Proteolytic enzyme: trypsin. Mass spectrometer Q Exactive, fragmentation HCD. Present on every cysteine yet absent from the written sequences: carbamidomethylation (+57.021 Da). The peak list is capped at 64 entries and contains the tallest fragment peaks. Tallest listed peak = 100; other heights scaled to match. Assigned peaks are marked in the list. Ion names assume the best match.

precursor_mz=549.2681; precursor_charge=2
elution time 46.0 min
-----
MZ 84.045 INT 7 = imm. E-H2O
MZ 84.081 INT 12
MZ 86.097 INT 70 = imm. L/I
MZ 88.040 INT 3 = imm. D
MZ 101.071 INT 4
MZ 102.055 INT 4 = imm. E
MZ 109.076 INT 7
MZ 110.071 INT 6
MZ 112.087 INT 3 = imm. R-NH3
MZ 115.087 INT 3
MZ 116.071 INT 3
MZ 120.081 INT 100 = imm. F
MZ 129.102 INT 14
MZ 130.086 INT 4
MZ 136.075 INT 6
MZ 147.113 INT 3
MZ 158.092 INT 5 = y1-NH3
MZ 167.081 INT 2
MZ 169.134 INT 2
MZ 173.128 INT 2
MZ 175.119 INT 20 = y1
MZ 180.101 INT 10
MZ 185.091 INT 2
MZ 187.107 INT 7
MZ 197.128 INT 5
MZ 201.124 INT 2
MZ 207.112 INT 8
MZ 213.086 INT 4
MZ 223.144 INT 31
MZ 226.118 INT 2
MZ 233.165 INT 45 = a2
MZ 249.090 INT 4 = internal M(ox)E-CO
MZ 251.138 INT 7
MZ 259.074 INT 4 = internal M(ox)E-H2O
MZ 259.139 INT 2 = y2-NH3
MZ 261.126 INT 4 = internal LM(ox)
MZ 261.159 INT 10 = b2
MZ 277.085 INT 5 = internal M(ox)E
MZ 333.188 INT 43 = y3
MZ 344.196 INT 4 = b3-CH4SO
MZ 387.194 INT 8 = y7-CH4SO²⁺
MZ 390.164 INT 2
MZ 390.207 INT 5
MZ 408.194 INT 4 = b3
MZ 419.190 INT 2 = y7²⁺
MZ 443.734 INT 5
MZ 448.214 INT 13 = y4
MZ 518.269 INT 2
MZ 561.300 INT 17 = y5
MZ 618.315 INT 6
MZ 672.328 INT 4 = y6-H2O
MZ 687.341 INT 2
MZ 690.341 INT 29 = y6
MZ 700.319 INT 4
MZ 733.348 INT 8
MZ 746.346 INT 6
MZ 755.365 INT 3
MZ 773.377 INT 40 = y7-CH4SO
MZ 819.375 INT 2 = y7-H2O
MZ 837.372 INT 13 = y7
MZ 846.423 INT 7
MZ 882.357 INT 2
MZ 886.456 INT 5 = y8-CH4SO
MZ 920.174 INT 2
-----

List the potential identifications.
* FLM(ox)ELDGTR - 0.99

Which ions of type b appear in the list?
b2 and b3.